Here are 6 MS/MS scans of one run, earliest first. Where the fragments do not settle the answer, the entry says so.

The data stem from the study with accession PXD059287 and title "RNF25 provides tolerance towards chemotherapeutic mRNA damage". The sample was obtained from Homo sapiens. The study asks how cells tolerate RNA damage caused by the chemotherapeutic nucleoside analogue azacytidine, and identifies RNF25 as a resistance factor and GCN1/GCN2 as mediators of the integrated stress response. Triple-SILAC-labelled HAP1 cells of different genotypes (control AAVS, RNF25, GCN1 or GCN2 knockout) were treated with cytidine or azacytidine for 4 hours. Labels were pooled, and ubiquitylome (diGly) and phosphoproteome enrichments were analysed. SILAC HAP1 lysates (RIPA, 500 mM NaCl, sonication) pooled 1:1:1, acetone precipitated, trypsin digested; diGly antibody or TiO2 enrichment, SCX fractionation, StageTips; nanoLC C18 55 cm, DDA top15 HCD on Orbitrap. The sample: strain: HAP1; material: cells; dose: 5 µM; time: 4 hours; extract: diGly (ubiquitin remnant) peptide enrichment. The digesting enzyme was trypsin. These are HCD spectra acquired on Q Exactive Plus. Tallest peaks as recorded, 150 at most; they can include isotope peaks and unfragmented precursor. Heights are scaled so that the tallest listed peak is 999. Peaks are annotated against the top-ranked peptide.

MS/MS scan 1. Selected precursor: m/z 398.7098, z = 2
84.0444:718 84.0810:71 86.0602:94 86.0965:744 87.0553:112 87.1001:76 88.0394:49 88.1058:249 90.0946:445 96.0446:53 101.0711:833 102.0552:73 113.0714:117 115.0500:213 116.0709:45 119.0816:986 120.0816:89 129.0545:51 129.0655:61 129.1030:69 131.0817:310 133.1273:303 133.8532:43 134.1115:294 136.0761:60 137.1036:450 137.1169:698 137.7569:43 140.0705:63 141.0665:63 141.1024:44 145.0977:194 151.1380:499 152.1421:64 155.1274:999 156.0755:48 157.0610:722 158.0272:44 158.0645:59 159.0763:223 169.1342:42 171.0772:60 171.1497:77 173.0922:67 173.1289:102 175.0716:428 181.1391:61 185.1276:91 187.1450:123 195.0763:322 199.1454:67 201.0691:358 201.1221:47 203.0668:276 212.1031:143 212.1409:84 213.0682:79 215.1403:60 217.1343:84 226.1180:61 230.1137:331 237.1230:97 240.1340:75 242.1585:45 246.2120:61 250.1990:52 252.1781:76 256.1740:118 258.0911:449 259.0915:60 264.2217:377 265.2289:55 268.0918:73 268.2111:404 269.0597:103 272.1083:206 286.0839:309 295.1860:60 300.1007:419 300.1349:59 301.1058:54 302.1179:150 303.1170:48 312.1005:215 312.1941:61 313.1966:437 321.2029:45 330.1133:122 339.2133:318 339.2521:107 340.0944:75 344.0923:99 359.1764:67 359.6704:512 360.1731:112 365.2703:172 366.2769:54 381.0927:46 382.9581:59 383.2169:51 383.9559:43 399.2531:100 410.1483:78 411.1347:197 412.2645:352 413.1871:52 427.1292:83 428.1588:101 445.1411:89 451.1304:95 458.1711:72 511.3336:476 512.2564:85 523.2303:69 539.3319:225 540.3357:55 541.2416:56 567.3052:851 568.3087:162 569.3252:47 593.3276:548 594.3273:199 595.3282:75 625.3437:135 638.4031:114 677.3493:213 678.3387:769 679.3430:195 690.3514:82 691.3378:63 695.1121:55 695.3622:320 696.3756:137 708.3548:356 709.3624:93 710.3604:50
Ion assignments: 137.1169 y1-H2O | 155.1274 y1 | 256.1740 y2 | 258.0911 a2 | 259.0915 a2+i | 286.0839 b2 | 295.1860 y3-H2O | 313.1966 y3 | 412.2645 y4 | 511.3336 y5 | 523.2303 b5-H2O | 541.2416 b5
Possible sequences:
  GC[+125.0477]VVGTK[+8.0142] (favoured)

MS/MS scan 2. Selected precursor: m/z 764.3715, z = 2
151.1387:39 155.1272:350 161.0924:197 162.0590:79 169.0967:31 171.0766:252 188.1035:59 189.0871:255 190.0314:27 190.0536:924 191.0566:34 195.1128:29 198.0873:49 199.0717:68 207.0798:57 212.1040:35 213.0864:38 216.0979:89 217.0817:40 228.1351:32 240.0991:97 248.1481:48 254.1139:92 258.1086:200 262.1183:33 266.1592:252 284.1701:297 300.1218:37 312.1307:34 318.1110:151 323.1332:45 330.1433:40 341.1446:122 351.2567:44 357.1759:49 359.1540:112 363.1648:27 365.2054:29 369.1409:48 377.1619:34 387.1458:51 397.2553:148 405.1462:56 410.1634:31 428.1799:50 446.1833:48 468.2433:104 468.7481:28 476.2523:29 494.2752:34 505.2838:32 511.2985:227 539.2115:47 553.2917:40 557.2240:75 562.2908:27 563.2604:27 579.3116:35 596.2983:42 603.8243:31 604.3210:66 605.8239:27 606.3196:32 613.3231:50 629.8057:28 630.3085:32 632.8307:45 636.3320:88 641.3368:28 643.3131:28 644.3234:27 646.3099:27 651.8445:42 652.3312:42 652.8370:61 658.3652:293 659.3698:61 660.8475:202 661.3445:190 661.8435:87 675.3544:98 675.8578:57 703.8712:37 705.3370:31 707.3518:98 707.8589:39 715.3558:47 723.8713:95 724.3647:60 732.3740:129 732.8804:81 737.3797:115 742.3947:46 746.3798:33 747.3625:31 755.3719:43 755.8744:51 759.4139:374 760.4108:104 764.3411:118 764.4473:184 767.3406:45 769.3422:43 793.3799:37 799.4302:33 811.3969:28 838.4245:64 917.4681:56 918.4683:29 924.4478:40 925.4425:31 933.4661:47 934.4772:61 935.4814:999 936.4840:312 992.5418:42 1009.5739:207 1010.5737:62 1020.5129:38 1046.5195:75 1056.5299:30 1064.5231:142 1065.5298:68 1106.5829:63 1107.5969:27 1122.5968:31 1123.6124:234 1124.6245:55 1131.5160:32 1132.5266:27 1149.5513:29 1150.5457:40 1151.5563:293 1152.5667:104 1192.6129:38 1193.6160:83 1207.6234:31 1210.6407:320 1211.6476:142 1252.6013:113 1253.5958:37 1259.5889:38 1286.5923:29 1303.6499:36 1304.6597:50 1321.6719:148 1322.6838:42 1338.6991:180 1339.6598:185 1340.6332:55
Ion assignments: 151.1387 y1 | 161.0924 a2 | 171.0766 b2-H2O | 189.0871 b2 | 258.1086 b3-H2O | 351.2567 y3 | 357.1759 int(PTTG) | 359.1540 b4-H2O | 446.1833 b5-H2O | 468.2433 y8^2 | 468.7481 y8^2+i | 579.3116 y4 | 636.3320 y5 | 737.3797 y6 | 838.4245 y7 | 917.4681 y8-H2O | 918.4683 y8-H2O+i | 935.4814 y8 | 936.4840 y8+i | 1046.5195 y9-H2O | 1064.5231 y9 | 1065.5298 y9+i | 1151.5563 y10 | 1152.5667 y10+i | 1252.6013 y11 | 1253.5958 y11+i
Possible sequences:
  STSTSEPTTGC[+125.0477]SLK[+4.0251] (probable)

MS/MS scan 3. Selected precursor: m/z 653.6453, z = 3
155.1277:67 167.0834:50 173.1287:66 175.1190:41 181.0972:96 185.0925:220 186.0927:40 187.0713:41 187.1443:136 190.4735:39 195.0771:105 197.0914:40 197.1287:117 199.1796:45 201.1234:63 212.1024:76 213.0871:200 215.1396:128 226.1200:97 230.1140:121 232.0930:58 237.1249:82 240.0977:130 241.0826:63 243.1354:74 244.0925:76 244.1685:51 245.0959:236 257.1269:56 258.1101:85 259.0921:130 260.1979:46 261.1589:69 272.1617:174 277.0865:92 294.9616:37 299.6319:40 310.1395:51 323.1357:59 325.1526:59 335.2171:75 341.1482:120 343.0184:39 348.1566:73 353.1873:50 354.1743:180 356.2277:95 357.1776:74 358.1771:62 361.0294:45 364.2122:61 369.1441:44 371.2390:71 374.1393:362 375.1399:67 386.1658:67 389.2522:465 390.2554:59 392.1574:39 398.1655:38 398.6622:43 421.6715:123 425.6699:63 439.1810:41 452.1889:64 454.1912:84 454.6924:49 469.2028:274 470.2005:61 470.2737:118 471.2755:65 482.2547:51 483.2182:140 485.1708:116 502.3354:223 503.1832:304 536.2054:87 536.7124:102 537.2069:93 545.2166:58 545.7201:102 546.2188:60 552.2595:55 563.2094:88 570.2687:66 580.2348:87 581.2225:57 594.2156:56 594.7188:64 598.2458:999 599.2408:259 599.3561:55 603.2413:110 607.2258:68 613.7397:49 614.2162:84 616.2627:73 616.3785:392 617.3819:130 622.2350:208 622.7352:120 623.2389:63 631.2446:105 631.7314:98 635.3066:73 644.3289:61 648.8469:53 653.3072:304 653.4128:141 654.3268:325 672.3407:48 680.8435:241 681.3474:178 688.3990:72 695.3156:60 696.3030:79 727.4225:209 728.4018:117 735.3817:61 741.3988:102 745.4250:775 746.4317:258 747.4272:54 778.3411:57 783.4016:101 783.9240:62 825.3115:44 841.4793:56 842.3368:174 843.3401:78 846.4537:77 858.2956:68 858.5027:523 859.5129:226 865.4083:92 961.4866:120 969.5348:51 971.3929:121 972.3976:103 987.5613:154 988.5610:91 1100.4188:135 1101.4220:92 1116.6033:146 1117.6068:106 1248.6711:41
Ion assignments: 185.0925 a2 | 195.0771 b2-H2O | 213.0871 b2 | 215.1396 int(EI-CO) | 226.1200 int(PQ) | 230.1140 int(QE-CO) | 240.0977 int(QE-H2O) | 241.0826 int(EE-H2O) | 243.1354 int(EI) | 244.0925 int(EN) | 245.0959 int(PM(ox)) | 257.1269 int(QQ) | 258.1101 int(QE) | 259.0921 int(EE) | 277.0865 int(M(ox)E) | 323.1357 b3-H2O | 341.1482 b3 | 356.2277 int(LK(gg)) | 357.1776 int(IEN) | 364.2122 y5-H2O^2 | 371.2390 y2-H2O | 374.1393 int(EPM(ox)) | 375.1399 int(EPM(ox))+i | 386.1658 int(QQE) | 389.2522 y2 | 390.2554 y2+i | 469.2028 b4 | 470.2737 int(NLK(gg)) | 471.2755 int(NLK(gg))+i | 483.2182 int(PQQE) | 502.3354 y3 | 503.1832 int(EPM(ox)E) | 580.2348 b5-H2O | 581.2225 b5-NH3 | 598.2458 b5 | 599.3561 y4-NH3 | 616.2627 int(PM(ox)EEI) | 616.3785 y4 | 617.3819 y4+i | 648.8469 y10-CH4SO^2 | 653.3072 parent^3 | 672.3407 y10-NH3^2 | 680.8435 y10^2 | 681.3474 y10^2+i | 727.4225 y5-H2O | 728.4018 y5-NH3 | 745.4250 y5 | 746.4317 y5+i | 778.3411 b7-CH4SO | 825.3115 b7-NH3 | 841.4793 y6-NH3 | 842.3368 b7 | 843.3401 b7+i | 858.5027 y6 | 859.5129 y6+i | 969.5348 y7-H2O | 971.3929 b8 | 972.3976 b8+i | 987.5613 y7 | 988.5610 y7+i | 1100.4188 b9 | 1101.4220 b9+i | 1116.6033 y8 | 1117.6068 y8+i
Possible sequences:
  DPQQEPM(ox)EEIENLK(gg)K with an M+1 precursor (favoured)
  DPQQEPM(ox)EEIENLKK(gg) with an M+1 precursor (outside chance)

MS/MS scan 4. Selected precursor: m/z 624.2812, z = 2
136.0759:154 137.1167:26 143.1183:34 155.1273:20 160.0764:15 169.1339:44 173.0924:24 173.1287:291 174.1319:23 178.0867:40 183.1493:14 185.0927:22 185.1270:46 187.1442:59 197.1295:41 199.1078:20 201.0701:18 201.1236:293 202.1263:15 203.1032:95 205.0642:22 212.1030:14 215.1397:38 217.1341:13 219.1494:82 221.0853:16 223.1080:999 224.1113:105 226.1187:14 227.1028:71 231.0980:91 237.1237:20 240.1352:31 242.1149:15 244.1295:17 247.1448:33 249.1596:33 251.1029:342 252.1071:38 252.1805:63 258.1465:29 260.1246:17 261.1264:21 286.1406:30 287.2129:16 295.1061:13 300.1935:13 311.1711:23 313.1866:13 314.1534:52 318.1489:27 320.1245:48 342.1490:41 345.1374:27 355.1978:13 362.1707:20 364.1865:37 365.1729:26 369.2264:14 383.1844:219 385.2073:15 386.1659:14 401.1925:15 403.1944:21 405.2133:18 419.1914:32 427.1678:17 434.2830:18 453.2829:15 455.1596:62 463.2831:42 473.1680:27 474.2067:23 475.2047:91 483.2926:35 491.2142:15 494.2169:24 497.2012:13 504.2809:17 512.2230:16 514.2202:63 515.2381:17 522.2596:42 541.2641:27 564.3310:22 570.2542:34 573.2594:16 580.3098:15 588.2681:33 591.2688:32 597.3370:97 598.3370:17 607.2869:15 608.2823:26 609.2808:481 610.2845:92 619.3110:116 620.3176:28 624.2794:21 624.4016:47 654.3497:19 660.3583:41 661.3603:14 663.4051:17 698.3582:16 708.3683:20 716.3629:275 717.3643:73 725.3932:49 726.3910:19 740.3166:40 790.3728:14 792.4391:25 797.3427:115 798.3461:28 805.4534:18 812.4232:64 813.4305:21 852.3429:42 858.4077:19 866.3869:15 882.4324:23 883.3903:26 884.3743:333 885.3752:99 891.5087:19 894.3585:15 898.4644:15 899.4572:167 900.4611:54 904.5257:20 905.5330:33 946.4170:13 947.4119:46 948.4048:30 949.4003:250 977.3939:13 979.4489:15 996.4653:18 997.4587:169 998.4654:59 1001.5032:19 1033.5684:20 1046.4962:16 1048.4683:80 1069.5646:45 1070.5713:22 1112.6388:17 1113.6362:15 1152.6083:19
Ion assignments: 136.0759 immonium Y | 137.1167 y1-H2O | 155.1273 y1 | 173.1287 int(LS-CO) | 174.1319 int(LS-CO)+i | 199.1078 int(PE-CO) | 201.1236 int(LS) | 202.1263 int(LS)+i | 223.1080 a2 | 224.1113 a2+i | 227.1028 int(PE) | 240.1352 int(LSG-H2O) | 251.1029 b2 | 252.1071 b2+i | 258.1465 int(LSG) | 364.1865 b3 | 365.1729 y2-H2O | 383.1844 y2 | 455.1596 int(PEC[+125.0477]) | 494.2169 y3-H2O | 512.2230 y3 | 591.2688 y4-H2O | 609.2808 y4 | 610.2845 y4+i | 624.2794 parent^2 | 740.3166 y5 | 797.3427 y6 | 798.3461 y6+i | 884.3743 y7 | 885.3752 y7+i | 979.4489 y8-H2O | 997.4587 y8 | 998.4654 y8+i
Possible sequences:
  SYLSGMPEC[+125.0477]K[+8.0142] (probable)

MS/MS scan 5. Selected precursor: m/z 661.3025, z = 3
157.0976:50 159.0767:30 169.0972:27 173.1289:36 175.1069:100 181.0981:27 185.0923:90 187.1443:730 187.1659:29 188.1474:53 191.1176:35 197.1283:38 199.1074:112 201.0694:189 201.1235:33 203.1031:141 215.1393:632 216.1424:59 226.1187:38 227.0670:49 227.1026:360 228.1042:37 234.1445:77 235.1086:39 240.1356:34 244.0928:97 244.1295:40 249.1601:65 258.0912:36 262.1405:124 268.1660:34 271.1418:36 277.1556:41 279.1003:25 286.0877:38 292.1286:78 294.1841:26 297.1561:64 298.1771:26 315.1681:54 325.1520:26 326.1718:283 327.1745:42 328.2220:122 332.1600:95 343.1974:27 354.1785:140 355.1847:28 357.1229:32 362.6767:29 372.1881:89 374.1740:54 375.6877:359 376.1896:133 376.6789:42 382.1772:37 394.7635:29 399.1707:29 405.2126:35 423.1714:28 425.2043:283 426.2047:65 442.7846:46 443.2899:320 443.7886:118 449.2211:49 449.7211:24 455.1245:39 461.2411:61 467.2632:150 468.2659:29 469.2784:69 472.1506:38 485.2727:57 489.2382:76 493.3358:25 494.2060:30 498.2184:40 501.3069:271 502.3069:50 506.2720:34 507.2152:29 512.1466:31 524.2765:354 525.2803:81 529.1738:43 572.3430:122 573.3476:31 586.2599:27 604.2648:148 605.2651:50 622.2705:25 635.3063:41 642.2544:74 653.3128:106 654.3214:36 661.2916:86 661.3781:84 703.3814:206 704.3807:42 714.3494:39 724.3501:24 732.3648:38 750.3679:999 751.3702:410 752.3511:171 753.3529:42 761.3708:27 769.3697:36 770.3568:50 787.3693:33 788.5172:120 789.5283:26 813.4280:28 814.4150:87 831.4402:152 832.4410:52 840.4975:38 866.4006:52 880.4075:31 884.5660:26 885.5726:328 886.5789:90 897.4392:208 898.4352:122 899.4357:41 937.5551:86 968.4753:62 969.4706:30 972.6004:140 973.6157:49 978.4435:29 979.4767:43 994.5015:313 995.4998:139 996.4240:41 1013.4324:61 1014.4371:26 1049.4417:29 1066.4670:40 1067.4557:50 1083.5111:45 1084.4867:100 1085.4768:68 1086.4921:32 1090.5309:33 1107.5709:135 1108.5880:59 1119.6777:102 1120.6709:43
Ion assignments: 244.1295 y2-H2O | 262.1405 y2 | 326.1718 int(PEV) | 327.1745 int(PEV)+i | 354.1785 b2-H2O | 355.1847 b2-H2O+i | 372.1881 b2 | 374.1740 int(FPE) | 375.6877 y6^2 | 376.1896 y6^2+i | 376.6789 b5-H2O^2 | 399.1707 int(LGC[+125.0477]) | 425.2043 y3 | 426.2047 y3+i | 449.2211 y7^2 | 449.7211 y7^2+i | 467.2632 b3-H2O | 468.2659 b3-H2O+i | 472.1506 int(C[+125.0477]QD) | 485.2727 b3 | 489.2382 int(PEVY) | 498.2184 b7-H2O^2 | 524.2765 y4 | 525.2803 y4+i | 529.1738 int(GC[+125.0477]QD) | 604.2648 int(PEVYD) | 605.2651 int(PEVYD)+i | 635.3063 y5-H2O | 653.3128 y5 | 654.3214 y5+i | 732.3648 y6-H2O | 750.3679 y6 | 751.3702 y6+i | 752.3511 b5-H2O | 753.3529 b5-H2O+i | 770.3568 b5 | 880.4075 b6-H2O | 897.4392 y7 | 898.4352 y7+i | 899.4357 y7+2i | 968.4753 y8 | 969.4706 y8+i | 996.4240 b7-NH3 | 1013.4324 b7 | 1014.4371 b7+i | 1066.4670 b8-H2O | 1067.4557 b8-NH3 | 1083.5111 y9 | 1084.4867 b8
Possible sequences:
  EK[+114.0429]LGC[+125.0477]QDAFPEVYDK with an M+1 precursor (favoured)
  EK[+114.0429]LGC[+125.0477]Q[+0.9840]DAFPEVYDK (outside chance)

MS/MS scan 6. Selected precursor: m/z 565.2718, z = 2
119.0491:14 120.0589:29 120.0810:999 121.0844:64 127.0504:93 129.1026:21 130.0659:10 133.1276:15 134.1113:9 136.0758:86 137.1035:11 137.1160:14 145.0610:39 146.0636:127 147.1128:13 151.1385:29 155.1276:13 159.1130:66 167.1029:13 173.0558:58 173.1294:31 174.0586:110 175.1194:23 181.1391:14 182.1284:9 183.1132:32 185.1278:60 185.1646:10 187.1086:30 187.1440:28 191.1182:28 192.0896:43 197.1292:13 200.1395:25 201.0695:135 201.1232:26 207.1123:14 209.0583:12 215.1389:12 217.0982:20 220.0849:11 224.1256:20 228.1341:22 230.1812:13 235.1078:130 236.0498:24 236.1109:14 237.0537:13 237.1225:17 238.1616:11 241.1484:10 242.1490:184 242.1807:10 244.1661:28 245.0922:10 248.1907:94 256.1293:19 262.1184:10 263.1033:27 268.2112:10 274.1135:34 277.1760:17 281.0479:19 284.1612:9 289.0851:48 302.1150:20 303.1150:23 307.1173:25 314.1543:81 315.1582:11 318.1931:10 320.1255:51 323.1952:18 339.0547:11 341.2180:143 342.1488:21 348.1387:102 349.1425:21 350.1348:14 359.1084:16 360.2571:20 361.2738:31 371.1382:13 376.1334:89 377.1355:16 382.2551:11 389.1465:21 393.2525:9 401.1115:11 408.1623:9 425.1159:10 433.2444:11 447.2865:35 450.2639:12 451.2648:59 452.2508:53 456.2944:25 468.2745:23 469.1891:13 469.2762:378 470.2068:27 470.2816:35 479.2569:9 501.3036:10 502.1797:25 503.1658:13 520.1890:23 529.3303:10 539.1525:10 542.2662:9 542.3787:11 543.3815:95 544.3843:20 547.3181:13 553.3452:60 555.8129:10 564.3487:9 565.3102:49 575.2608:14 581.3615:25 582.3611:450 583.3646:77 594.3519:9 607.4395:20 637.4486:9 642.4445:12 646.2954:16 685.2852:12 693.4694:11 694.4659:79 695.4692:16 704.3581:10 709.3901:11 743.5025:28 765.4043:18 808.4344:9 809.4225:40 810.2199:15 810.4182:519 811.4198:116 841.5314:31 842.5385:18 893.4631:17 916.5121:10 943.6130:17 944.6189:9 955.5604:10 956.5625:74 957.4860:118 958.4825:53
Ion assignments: 120.0810 immonium F | 121.0844 immonium F+i | 145.0610 a2 | 173.0558 b2 | 185.1278 y1 | 200.1395 int(QV-CO) | 228.1341 int(QV) | 235.1078 int(DF-CO) | 236.1109 int(DF-CO)+i | 242.1490 y2 | 263.1033 int(DF) | 302.1150 b3-H2O | 314.1543 int(C[+125.0477]I-CO) | 315.1582 int(C[+125.0477]I-CO)+i | 320.1255 b3 | 341.2180 y3 | 342.1488 int(C[+125.0477]I) | 348.1387 int(FC[+125.0477]-CO) | 349.1425 int(FC[+125.0477]-CO)+i | 376.1334 int(FC[+125.0477]) | 377.1355 int(FC[+125.0477])+i | 451.2648 y4-H2O | 452.2508 y4-NH3 | 469.2762 y4 | 470.2068 int(C[+125.0477]IQ) | 470.2816 y4+i | 582.3611 y5 | 583.3646 y5+i | 810.4182 y6 | 811.4198 y6+i | 957.4860 y7 | 958.4825 y7+i
Possible sequences:
  GDFC[+125.0477]IQVGR[+10.0083] (probable)